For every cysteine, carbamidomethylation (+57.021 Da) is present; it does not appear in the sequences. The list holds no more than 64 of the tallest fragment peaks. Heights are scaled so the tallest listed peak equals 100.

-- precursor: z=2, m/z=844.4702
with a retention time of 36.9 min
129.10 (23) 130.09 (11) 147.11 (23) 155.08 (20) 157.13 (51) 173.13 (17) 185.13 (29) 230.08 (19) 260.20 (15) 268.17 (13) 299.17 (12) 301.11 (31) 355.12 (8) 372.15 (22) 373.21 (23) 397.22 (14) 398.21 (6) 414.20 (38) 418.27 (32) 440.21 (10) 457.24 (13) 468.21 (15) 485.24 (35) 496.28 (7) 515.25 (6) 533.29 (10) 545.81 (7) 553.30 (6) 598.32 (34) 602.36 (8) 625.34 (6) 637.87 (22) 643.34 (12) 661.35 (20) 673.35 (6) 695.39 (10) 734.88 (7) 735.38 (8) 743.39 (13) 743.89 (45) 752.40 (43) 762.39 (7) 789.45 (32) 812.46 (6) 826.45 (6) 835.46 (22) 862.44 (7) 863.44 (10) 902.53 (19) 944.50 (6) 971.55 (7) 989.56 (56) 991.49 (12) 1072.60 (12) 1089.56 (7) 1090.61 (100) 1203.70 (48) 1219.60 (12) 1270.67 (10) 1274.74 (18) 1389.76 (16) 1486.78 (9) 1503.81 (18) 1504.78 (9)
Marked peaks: [(147.11, "y1"), (260.20, "y2"), (418.27, "y4"), (533.29, "y5"), (661.35, "y6"), (789.45, "y7"), (902.53, "y8"), (989.56, "y9"), (1090.61, "y10"), (545.81, "y10^2"), (1203.70, "y11"), (1274.74, "y12"), (637.87, "y12^2"), (1389.76, "y13"), (695.39, "y13^2"), (1503.81, "y14"), (752.40, "y14^2"), (185.13, "b2"), (299.17, "b3"), (414.20, "b4"), (485.24, "b5"), (598.32, "b6"), (1270.67, "b12"), (129.10, "y1-H2O"), (130.09, "y1-NH3"), (643.34, "y6-H2O"), (971.55, "y9-H2O"), (1072.60, "y10-H2O"), (1486.78, "y14-NH3"), (743.89, "y14-NH3^2"), (468.21, "b5-NH3"), (157.13, "a2"), (457.24, "a5"), (835.46, "p-H2O^2"), (230.08, "internal-ND"), (301.11, "internal-NDA"), (373.21, "internal-ALTS")]
Call: AINDALTSLKQDGTLK
Assignment confidence: 99%
Mods: none | Theoretical neutral mass: 1686.9152 Da | Error: +6.3 ppm | Intensity explained: 78% | Cleavages seen: 13 of 15 | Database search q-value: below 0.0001 | Neutral mass: 1686.926 Da | Order not fixed by the main ion series: A1-I2, G13-T14

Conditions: Sample from Burkholderia sp. H5.7(2011). Sample conditions: strain: SRS-46; genome: SAMN08567954; material: cells; treatment: untreated (no uranium); dose: 0 µM uranium; time: 1 day; medium: 4 M medium with 0.04% yeast extract. Digestion was done with trypsin. The instrument used was Q Exactive.